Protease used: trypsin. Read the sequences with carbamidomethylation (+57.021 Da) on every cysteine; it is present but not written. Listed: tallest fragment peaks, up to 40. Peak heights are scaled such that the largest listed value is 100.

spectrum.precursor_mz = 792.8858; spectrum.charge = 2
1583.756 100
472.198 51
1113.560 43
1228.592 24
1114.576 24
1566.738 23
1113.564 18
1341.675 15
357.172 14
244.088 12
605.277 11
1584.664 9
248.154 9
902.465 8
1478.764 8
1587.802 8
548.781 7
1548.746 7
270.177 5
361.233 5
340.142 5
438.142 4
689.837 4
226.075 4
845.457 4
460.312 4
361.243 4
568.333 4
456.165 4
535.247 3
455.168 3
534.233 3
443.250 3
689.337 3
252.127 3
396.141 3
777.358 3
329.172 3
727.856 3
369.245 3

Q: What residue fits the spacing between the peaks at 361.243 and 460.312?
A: Observed difference: 99.069. Matching residue: valine (V). Residue mass: 99.068.

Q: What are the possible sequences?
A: NELDPNGPCQVITK
Reliability: 0.99

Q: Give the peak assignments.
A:
- b4, 472.198
- y11, 1228.592
- y10 isotope, 1114.576
- y10, 1113.564
- y12, 1341.675
- b3, 357.172
- b2, 244.088
- y2, 248.154
- y8, 902.465
- y10-NH3++, 548.781
- b3-NH3, 340.142
- y7, 845.457
- y4, 460.312
- y3, 361.243
- b4-NH3, 455.168